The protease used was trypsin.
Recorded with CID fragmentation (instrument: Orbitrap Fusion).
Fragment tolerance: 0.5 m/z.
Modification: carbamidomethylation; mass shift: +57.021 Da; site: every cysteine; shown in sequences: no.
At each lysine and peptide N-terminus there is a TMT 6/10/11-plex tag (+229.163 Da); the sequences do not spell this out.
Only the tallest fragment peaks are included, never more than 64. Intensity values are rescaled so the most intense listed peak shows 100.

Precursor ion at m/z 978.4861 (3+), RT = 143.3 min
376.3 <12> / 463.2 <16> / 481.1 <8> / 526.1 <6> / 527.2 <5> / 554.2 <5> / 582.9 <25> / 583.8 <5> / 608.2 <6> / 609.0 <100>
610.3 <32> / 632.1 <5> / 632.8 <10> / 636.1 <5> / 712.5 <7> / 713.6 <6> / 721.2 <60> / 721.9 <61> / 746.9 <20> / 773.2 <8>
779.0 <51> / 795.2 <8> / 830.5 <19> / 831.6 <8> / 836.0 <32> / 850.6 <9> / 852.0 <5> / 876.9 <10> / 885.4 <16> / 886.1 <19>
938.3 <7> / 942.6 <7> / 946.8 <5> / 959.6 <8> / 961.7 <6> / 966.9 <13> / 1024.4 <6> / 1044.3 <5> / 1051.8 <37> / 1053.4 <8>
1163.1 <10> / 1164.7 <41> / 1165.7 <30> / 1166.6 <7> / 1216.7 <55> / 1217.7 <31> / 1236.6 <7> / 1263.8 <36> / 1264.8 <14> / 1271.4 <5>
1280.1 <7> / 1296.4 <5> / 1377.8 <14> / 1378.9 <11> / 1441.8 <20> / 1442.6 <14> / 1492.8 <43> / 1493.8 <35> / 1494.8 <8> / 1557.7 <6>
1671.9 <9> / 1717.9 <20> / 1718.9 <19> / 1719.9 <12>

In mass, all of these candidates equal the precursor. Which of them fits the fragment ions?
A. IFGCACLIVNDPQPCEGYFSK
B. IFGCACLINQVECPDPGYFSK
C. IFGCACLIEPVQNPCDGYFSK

Candidate A.

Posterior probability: 99%
Marked peaks: y1+ = 376.3, b8++ = 582.9, y8++ = 609.0, y3+ = 610.3, y10-H2O++ = 712.5, y10++ = 721.2, b11++ = 746.9, y11++ = 779.0, b12++ = 795.2, y5+ = 830.5, y5+ 13C = 831.6, y12++ = 836.0, b13-H2O++ = 850.6, y13++ = 885.4, y6+ = 959.6, b8+ = 1164.7, b8+ 13C = 1165.7, y8+ = 1216.7, y8+ 13C = 1217.7, b9+ = 1263.8, b9+ 13C = 1264.8, y20++ = 1296.4, b10+ = 1377.8, b10+ 13C = 1378.9, y10+ = 1441.8, y10+ 13C = 1442.6, b11+ = 1492.8, b11+ 13C = 1493.8, b13+ = 1717.9, b13+ 13C = 1718.9